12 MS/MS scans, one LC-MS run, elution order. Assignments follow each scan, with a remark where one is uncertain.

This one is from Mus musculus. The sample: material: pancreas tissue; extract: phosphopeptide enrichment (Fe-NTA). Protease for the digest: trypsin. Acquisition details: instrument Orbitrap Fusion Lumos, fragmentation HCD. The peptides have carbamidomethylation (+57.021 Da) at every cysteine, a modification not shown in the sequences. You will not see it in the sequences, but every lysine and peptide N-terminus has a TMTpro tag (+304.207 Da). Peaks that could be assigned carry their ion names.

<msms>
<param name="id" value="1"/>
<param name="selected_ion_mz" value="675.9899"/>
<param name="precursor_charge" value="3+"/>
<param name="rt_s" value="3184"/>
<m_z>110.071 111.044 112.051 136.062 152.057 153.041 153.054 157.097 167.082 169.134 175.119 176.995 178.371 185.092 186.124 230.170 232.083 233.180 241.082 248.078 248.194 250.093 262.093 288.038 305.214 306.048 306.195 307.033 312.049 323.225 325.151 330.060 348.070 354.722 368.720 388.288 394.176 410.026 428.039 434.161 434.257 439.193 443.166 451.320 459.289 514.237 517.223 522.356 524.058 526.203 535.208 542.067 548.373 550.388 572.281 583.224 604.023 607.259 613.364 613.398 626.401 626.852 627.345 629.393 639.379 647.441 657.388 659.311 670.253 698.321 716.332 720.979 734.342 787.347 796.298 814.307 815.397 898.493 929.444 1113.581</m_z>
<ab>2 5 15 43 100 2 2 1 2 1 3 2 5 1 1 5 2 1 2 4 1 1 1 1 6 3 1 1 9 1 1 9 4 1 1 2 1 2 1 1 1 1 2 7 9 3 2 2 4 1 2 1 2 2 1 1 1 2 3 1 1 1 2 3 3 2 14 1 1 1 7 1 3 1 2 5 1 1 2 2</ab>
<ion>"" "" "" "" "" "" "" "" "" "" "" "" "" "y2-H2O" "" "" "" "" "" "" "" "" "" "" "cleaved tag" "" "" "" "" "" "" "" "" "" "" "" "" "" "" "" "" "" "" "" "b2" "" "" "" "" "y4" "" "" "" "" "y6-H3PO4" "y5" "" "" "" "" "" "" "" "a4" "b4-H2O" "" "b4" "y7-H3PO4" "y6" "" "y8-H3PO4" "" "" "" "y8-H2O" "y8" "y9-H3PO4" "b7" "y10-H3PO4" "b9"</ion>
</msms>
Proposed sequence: PGPTPSGTNVGSSGRS[+79.9663]PS - 85%
Precursor error: -0.5 ppm
Precursor neutral mass: 2024.948 Da
Residues the ladder does not order: P1-G2, P3-T4, P5-G7, T8-N9, G11-S12, R15-S18

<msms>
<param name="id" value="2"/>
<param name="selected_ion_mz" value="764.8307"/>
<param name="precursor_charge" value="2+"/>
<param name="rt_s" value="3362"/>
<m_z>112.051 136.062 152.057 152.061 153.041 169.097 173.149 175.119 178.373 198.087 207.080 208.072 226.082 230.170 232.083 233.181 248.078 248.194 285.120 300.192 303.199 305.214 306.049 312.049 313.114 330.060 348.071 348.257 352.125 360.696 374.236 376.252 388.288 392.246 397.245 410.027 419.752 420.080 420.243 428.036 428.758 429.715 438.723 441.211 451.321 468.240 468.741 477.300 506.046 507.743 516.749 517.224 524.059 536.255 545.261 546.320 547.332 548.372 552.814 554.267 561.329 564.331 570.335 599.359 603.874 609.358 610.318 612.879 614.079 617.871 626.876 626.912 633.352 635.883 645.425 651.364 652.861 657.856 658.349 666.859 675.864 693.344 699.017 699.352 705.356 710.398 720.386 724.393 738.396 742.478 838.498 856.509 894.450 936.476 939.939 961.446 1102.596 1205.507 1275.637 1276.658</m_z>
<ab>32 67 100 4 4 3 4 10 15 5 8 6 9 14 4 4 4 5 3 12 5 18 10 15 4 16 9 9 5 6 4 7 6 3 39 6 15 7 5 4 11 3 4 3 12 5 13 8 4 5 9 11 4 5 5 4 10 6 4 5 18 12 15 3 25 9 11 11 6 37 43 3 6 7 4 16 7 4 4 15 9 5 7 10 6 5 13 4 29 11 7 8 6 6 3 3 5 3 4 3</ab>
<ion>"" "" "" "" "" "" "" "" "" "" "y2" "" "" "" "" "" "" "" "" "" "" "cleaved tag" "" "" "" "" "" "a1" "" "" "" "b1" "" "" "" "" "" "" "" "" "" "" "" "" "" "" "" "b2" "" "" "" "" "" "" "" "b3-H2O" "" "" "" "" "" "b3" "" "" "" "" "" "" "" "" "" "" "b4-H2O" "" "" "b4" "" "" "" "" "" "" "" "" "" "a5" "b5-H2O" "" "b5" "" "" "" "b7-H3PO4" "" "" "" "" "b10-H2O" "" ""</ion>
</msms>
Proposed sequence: ATSSSSS[+79.9663]SSGVGM - 30%; alternatively ATSSSSSS[+79.9663]SGVGM - 20%; alternatively ATSSSS[+79.9663]SSSGVGM - 15%; alternatively ATSSSSSSS[+79.9663]GVGM - 15%
Too few site-determining ions to place the modification firmly.
Precursor neutral mass: 1527.647 Da

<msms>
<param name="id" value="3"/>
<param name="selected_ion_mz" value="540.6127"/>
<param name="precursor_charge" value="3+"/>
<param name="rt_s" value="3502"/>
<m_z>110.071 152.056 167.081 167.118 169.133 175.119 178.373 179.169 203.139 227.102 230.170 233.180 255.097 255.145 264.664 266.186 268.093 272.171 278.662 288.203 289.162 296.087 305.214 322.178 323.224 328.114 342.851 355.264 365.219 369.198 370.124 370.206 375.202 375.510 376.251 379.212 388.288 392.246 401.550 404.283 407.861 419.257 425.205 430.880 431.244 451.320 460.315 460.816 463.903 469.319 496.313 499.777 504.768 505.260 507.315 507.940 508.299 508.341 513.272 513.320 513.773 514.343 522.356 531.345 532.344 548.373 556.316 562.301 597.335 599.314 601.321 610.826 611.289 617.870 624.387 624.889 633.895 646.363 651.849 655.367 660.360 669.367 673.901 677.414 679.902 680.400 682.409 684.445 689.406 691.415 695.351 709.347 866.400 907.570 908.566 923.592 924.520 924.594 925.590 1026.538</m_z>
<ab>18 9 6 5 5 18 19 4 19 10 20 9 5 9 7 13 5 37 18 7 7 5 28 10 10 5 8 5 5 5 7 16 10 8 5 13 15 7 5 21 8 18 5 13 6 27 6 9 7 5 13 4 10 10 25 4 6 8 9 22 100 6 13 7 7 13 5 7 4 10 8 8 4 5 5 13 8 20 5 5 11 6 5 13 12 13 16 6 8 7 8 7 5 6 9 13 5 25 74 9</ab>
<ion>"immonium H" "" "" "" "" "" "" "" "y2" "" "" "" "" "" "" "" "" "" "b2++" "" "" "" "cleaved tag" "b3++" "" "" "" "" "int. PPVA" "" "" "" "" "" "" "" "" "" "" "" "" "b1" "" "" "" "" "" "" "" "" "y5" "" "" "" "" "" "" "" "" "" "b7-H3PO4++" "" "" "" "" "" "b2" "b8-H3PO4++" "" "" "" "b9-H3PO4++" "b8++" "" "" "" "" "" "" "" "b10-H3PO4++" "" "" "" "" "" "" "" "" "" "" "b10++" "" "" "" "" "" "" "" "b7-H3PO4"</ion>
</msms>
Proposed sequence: NHSGSRT[+79.9663]PPVAL - 45%; alternatively NHSGS[+79.9663]RTPPVAL - 40%; alternatively NHS[+79.9663]GSRTPPVAL - 15%
Too few site-determining ions to place the modification firmly.
Precursor neutral mass: 1618.816 Da

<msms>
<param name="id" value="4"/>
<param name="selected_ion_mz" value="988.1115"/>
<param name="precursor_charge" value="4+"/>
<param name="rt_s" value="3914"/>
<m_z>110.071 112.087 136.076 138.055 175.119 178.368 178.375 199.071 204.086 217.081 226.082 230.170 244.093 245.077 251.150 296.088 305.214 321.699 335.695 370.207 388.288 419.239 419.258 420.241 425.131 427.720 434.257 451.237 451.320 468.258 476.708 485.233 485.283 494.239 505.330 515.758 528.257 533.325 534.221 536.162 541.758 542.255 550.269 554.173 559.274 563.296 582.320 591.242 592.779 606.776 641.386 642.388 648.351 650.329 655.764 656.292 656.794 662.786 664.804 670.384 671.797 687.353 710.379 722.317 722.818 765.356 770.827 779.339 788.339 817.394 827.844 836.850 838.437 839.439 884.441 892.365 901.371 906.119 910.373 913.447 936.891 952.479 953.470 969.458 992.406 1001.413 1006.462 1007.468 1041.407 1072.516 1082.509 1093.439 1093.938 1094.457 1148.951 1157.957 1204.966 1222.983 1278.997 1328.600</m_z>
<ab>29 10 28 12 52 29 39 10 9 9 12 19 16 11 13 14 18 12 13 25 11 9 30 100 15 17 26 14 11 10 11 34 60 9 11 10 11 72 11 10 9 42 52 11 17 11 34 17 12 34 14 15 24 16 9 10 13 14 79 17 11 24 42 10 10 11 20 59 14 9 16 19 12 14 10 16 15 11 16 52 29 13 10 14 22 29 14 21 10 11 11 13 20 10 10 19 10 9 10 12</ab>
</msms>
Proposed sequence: no reliable match
Precursor neutral mass: 3948.417 Da

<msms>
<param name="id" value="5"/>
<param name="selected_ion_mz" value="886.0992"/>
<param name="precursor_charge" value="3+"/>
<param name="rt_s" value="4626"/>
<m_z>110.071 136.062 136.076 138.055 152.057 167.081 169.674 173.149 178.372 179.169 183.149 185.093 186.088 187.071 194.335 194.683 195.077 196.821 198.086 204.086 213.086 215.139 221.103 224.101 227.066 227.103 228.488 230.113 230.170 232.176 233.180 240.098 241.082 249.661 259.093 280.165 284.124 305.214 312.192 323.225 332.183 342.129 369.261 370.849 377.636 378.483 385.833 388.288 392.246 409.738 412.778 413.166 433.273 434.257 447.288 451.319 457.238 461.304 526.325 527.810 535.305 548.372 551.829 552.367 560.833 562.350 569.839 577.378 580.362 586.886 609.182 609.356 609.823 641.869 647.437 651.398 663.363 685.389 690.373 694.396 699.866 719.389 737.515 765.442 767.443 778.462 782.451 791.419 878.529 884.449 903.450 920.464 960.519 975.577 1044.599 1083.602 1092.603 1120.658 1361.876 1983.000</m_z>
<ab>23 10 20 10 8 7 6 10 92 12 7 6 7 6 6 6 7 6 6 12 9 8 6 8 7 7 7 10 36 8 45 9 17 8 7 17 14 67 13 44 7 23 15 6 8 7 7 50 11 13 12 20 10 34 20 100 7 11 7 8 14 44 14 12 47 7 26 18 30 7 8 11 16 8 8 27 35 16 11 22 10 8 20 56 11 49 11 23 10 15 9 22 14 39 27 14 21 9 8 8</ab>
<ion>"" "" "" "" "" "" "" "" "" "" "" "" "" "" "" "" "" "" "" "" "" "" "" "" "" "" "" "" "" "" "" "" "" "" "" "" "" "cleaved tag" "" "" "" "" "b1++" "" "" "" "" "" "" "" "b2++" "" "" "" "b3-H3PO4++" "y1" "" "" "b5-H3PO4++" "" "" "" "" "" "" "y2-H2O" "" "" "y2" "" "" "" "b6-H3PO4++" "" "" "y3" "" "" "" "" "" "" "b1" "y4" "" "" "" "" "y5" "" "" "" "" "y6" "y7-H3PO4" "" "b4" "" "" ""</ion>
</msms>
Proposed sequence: KSS[+79.9663]TGS[+79.9663]PTS[+79.9663]PINAEK - 85%; alternatively KSS[+79.9663]TGSPT[+79.9663]S[+79.9663]PINAEK - 5%
Too few site-determining ions to place the modification firmly.
Precursor error: -0.9 ppm
Precursor neutral mass: 2655.276 Da
Residues the ladder does not order: S3-T4, G5-S9

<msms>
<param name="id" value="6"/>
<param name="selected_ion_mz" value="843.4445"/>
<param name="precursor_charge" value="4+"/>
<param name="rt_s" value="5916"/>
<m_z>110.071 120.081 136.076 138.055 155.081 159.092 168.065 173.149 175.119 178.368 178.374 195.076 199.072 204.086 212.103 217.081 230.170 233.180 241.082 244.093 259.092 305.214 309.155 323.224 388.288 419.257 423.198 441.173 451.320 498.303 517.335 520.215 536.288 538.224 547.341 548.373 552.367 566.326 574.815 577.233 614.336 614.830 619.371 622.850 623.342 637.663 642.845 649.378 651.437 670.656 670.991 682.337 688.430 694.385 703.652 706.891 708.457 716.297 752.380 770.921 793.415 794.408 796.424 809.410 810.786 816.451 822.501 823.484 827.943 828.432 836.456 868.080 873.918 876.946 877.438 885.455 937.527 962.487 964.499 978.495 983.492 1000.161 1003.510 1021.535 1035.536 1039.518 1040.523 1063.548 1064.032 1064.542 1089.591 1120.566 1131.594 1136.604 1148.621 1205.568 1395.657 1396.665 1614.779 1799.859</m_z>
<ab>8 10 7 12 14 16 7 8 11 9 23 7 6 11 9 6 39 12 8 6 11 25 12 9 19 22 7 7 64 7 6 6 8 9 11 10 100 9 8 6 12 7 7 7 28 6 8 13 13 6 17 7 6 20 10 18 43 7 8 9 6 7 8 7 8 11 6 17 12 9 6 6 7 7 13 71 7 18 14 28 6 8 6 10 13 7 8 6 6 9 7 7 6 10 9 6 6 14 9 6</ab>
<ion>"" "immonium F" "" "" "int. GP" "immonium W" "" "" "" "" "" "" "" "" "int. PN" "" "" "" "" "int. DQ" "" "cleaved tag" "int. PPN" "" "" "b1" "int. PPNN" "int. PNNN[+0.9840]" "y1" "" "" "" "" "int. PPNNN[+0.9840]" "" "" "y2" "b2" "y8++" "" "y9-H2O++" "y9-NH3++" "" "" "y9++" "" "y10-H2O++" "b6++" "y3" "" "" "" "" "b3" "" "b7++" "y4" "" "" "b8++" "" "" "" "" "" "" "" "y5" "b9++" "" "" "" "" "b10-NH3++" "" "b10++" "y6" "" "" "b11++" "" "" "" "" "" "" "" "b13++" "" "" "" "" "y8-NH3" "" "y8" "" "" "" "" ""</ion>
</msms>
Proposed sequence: NFQNGKDQNDWIGPPNNN[+0.9840]GVTK - 95%
Precursor error: -1.0 ppm
Precursor neutral mass: 3369.749 Da
Residues the ladder does not order: N4-K6, I12-G13, P15-N16

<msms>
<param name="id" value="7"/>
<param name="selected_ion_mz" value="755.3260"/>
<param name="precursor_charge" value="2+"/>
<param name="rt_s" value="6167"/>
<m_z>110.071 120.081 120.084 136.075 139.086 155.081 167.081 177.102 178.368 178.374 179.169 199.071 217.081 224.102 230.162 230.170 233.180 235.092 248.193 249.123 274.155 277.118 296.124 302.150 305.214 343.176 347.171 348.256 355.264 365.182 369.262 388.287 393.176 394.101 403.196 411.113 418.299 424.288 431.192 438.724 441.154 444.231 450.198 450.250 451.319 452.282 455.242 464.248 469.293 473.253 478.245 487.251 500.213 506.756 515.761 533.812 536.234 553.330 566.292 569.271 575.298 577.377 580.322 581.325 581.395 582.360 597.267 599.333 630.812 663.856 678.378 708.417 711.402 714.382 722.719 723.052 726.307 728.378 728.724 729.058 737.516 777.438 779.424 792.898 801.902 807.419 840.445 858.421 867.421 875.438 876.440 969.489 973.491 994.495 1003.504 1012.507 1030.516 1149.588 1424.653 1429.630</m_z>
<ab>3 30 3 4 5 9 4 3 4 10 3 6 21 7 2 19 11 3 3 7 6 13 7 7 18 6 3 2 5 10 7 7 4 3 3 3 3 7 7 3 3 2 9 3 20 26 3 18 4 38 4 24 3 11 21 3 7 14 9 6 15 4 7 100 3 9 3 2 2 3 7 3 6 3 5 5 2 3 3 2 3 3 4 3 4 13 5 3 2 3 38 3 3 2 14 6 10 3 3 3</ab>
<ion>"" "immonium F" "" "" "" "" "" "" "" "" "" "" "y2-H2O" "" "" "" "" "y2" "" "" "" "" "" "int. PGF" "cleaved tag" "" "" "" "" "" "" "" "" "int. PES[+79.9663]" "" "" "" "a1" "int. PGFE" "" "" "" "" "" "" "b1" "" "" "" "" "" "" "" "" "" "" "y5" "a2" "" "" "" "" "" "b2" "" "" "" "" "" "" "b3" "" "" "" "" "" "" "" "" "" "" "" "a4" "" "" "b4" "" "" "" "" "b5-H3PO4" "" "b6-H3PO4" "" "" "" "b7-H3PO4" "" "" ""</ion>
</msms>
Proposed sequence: FEPES[+79.9663]PGFES - 99%
Precursor error: -1.5 ppm
Precursor neutral mass: 1508.637 Da
Residues the ladder does not order: P6-F8, E9-S10

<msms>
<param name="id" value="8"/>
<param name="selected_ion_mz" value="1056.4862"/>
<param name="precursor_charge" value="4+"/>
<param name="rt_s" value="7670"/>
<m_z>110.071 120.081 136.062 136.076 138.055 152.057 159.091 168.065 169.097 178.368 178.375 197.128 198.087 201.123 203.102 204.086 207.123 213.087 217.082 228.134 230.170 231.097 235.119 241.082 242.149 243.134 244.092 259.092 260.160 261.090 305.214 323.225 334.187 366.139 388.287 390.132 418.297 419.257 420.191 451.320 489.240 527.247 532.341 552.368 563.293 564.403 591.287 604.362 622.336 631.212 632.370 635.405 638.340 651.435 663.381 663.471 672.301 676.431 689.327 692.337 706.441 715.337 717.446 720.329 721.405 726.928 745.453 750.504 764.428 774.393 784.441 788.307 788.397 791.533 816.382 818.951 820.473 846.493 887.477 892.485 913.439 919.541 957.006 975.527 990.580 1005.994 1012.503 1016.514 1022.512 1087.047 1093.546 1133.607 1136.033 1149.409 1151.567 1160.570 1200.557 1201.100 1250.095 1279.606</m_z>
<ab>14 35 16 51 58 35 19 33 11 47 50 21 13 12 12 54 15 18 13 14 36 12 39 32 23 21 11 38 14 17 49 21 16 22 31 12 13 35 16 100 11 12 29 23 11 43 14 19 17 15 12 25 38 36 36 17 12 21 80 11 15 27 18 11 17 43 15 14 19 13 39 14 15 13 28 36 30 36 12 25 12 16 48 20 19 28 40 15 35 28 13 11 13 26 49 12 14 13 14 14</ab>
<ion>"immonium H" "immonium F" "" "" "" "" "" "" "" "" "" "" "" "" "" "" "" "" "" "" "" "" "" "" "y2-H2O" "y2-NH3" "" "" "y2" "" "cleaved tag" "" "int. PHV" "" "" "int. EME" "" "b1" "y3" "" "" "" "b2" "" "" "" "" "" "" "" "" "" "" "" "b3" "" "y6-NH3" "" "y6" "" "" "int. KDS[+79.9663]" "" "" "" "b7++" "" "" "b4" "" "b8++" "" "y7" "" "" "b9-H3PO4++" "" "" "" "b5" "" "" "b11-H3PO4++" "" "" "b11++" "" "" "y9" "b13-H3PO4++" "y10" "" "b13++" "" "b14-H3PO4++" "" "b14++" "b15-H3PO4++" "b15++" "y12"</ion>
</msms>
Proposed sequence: NIMTQQKDS[+79.9663]FEMEEVQSTEGEAPHVPATCQL - 90%
Precursor error: -9.4 ppm
Precursor neutral mass: 4221.916 Da
Residues the ladder does not order: Q6-K7, S9-E11, M12-E13, Q16-E19, G20-E21, P23-H24, P26-T28, Q30-L31

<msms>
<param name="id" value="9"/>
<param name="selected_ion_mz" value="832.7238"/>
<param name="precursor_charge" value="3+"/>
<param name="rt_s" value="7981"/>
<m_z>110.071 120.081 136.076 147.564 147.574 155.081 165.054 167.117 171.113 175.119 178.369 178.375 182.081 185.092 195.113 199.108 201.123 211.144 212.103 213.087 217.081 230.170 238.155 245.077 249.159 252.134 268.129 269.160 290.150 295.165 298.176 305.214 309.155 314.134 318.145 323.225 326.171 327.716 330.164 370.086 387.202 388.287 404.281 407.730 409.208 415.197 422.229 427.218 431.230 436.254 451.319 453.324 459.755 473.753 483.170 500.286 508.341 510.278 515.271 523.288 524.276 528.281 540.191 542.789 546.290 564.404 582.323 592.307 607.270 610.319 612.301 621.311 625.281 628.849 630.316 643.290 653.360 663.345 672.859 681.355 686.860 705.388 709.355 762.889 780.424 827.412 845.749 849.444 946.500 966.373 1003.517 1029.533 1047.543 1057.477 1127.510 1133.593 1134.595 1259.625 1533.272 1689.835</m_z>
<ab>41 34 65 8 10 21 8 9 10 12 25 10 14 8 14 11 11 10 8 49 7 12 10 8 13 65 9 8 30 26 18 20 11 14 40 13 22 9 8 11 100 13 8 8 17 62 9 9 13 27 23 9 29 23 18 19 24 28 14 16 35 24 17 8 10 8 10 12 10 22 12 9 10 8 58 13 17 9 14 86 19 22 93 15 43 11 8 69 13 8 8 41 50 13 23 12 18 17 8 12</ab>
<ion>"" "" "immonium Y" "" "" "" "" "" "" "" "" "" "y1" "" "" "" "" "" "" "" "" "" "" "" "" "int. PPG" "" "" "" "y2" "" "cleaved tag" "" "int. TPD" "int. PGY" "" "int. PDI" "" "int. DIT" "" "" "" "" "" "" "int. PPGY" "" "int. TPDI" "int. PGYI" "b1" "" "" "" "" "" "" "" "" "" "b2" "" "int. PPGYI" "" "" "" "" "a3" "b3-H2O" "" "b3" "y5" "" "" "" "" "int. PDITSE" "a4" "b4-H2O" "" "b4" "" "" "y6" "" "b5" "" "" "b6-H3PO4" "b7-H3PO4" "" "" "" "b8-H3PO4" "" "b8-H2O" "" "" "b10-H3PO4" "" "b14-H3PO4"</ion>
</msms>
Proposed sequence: MSSAVS[+79.9663]PTPDITSEPPGYIY - 98%
Precursor error: -0.3 ppm
Precursor neutral mass: 2495.150 Da
Residues the ladder does not order: S6-E14, P16-Y18

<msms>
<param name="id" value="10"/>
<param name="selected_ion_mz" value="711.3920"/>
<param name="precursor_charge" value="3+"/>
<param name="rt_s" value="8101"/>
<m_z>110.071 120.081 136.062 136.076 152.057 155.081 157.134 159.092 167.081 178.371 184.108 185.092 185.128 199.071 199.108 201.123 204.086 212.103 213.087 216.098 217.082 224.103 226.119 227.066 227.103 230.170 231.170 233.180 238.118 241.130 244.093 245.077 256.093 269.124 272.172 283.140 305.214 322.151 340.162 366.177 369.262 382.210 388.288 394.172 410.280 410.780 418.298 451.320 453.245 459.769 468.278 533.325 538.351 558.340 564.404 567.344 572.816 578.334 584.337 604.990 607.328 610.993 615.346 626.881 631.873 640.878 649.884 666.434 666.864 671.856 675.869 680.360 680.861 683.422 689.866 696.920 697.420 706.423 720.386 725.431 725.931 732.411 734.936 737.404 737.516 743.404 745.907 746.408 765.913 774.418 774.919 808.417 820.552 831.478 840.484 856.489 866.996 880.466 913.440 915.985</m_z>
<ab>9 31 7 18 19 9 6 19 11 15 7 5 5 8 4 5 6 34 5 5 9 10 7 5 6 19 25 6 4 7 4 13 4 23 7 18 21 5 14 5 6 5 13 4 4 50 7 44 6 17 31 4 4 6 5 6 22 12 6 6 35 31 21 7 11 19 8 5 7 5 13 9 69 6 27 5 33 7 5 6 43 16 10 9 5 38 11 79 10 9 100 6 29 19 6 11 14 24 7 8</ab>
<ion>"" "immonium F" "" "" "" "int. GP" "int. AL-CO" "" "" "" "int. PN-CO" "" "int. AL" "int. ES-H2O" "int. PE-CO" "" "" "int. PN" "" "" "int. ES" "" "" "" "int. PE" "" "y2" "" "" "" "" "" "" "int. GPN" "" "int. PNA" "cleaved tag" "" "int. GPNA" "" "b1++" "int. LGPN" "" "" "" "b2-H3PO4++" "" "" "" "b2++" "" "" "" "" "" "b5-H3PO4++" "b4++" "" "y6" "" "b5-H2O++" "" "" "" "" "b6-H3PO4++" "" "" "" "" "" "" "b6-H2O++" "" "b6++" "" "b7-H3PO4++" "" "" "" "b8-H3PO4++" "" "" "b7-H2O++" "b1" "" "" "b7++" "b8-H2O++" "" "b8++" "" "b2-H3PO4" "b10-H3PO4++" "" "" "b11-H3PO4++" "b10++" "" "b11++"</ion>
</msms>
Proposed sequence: KT[+79.9663]PESFLGPNAALV - 99%
Precursor error: -1.6 ppm
Precursor neutral mass: 2131.154 Da
Residues the ladder does not order: P3-E4, S5-F6, P9-N10, L13-V14

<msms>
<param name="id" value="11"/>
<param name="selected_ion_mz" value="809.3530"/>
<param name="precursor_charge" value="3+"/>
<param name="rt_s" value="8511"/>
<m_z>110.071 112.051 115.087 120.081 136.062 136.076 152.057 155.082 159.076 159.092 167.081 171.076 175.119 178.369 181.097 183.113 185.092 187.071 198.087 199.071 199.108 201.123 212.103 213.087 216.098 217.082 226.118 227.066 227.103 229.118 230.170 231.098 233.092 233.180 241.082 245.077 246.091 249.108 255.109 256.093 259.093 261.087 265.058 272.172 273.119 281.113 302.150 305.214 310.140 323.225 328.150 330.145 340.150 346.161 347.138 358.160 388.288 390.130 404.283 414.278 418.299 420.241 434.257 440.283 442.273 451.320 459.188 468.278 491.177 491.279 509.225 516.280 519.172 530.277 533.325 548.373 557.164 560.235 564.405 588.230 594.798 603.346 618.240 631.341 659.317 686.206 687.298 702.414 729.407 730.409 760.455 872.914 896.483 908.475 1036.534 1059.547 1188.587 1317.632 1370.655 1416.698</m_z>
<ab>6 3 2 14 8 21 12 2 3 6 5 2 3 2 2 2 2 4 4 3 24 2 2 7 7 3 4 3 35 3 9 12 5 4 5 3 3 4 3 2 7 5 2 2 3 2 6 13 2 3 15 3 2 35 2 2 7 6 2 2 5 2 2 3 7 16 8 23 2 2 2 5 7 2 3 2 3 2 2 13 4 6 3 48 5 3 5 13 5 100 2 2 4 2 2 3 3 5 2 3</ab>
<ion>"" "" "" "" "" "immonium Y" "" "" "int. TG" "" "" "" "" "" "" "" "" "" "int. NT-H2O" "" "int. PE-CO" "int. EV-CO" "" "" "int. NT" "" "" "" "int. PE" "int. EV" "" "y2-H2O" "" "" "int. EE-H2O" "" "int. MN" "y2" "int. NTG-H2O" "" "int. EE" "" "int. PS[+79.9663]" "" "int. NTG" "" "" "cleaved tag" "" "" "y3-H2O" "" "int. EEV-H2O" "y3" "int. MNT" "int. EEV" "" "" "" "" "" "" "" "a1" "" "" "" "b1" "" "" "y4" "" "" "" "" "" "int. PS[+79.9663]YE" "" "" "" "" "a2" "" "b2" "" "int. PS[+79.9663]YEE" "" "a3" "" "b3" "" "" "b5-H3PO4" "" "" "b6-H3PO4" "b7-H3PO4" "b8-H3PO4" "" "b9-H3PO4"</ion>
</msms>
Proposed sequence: YYVPS[+79.9663]YEEVMNTGYPET - 99%
Precursor error: -1.1 ppm
Precursor neutral mass: 2425.037 Da
Residues the ladder does not order: P4-G13, E16-T17

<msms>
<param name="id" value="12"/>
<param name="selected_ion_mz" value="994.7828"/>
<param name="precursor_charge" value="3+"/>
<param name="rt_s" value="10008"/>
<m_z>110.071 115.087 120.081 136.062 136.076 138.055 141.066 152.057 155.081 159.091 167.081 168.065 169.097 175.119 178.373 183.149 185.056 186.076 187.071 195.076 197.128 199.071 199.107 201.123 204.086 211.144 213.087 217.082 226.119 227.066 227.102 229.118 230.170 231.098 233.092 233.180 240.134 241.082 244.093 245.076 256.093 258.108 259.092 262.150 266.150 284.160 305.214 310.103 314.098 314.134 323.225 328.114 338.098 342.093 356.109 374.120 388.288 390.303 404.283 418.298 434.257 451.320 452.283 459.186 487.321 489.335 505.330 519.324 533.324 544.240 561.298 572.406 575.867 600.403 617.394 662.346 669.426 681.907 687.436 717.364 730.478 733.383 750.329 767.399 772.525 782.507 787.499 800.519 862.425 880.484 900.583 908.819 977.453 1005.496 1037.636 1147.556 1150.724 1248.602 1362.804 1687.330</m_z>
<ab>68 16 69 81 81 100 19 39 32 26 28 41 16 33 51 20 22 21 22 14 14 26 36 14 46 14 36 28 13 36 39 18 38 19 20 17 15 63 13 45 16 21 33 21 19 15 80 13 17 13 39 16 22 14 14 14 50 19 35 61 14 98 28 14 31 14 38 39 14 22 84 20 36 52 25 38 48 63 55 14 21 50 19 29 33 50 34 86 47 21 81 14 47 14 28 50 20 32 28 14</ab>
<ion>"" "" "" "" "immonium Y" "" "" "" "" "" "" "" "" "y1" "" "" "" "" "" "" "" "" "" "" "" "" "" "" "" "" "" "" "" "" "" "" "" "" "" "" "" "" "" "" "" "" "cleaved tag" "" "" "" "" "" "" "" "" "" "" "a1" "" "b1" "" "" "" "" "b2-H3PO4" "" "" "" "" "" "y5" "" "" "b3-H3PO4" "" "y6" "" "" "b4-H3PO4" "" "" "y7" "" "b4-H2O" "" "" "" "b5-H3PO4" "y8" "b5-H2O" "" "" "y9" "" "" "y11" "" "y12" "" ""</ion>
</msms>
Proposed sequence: LS[+79.9663]ISLPS[+79.9663]YES[+79.9663]LTGLDEATPTSTR - 40%; alternatively LSIS[+79.9663]LPS[+79.9663]YES[+79.9663]LTGLDEATPTSTR - 20%; alternatively LS[+79.9663]ISLPSY[+79.9663]ES[+79.9663]LTGLDEATPTSTR - 10%; alternatively LS[+79.9663]ISLPS[+79.9663]Y[+79.9663]ESLTGLDEATPTSTR - 10%
Too few site-determining ions to place the modification firmly.
Precursor neutral mass: 2981.327 Da